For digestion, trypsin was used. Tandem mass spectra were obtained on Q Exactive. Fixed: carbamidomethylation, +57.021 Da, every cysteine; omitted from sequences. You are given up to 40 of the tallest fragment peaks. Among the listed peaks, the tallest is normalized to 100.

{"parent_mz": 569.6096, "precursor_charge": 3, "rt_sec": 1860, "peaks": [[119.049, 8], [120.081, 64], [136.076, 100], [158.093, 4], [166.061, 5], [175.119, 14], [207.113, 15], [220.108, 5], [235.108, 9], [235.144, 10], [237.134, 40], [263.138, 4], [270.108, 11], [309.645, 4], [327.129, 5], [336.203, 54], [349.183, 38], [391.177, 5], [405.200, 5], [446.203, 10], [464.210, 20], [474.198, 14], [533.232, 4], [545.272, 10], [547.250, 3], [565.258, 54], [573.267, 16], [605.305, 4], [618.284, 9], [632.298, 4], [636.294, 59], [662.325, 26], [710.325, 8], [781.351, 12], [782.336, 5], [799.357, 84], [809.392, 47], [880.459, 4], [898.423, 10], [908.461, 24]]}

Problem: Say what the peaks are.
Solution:
y1	175.119
y3	349.183
y4	464.210
y5	565.258
y6	636.294
y7	799.357
y8	898.423
b2	237.134
b3	336.203
b6	605.305
b7	662.325
b8	809.392
b8++	405.200
b9	908.461
y1-NH3	158.093
y4-H2O	446.203
y5-H2O	547.250
y6-H2O	618.284
y6-H2O++	309.645
y7-H2O	781.351
y7-NH3	782.336
y7-H2O++	391.177
int. YA-CO	207.113
int. YA	235.108
int. VY-CO	235.144
int. VY	263.138
int. PGD	270.108
int. PGDG	327.129
int. PGDGF	474.198
int. PGDGFV	573.267
imm(F)	120.081
imm(Y)	136.076

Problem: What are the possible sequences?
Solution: VHVPGDGFVYATDSSR
Certainty: 99%

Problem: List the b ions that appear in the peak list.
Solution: b2, b3, b6, b7, b8 and b9.